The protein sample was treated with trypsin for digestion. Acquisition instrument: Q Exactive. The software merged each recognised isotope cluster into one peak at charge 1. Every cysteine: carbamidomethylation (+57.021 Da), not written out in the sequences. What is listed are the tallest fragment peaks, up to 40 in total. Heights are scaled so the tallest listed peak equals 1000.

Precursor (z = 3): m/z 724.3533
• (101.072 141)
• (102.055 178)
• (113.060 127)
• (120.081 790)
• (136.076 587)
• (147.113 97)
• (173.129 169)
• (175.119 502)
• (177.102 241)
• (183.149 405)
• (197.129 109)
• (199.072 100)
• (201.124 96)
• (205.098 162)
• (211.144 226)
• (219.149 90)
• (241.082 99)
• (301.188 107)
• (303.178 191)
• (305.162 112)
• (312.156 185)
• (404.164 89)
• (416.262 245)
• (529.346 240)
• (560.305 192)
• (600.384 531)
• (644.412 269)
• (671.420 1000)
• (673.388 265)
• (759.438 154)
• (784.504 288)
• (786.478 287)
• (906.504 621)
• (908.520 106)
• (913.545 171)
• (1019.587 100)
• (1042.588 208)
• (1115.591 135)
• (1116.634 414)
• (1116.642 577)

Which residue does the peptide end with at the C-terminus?
Arginine (R)

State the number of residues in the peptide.
Peptide length = 18 residues.

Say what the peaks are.
y1 175.119
y2 303.178
y3 416.262
y4 529.346
y5 600.384
y6 671.420
y7 784.504
y8 913.545
y9 1042.588
a2 219.149
immonium Q 101.072
immonium E 102.055
immonium F 120.081
immonium Y 136.076

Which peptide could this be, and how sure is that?
FVDNCTTYQEEIAALLQR (confidence 0.99)

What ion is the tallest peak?
Assignment for m/z 671.420: y6, i.e. the last 6 residues (AALLQR), charge 1+.

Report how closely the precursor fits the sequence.
+0.7 ppm, based on a calculated m/z of 724.3528.

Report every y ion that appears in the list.
y1, y2, y3, y4, y5, y6, y7, y8 and y9.

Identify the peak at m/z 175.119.
It is y1 at m/z 175.119: the last residue (R), charge 1+.